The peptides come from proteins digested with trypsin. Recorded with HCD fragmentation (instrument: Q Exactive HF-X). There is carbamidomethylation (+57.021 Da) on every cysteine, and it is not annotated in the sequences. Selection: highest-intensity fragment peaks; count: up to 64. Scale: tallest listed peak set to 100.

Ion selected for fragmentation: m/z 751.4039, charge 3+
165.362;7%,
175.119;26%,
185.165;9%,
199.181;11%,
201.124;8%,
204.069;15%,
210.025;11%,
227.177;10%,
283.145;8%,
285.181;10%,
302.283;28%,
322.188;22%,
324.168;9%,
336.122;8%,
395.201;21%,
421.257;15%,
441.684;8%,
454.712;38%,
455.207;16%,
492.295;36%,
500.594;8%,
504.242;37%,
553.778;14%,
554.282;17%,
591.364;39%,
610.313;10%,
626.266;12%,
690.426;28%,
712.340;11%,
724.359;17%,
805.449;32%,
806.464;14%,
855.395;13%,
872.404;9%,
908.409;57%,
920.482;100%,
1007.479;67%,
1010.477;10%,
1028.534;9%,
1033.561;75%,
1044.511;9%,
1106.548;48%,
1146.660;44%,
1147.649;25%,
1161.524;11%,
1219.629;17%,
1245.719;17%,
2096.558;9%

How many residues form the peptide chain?
It contains 21 residues.

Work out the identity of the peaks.
y1+ 175.119, internal-LL-CO 199.181, internal-LL 227.177, y2+ 322.188, b3+ 324.168, b4+ 395.201, y3+ 421.257, b9++ 454.712, y4+ 492.295, b10++ 504.242, b11++ 553.778, b11++ M+1 554.282, y5+ 591.364, b12++ 610.313, y6+ 690.426, y7+ 805.449, b9+ 908.409, y8+ 920.482, b10+ 1007.479, y9+ 1033.561, b11+ 1106.548, y10+ 1146.660, b12+ 1219.629, y11+ 1245.719

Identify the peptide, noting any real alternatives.
SVHAPTEADVVLLDDVVAVFR
Reliability: 99%
Lower-ranked matches: none

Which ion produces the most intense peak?
At m/z 920.482 the ion is y8+, which denotes the last 8 residues (DDVVAVFR), charge 1+.

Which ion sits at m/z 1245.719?
For m/z 1245.719, the assignment is y11+: the last 11 residues (VLLDDVVAVFR), charge 1+.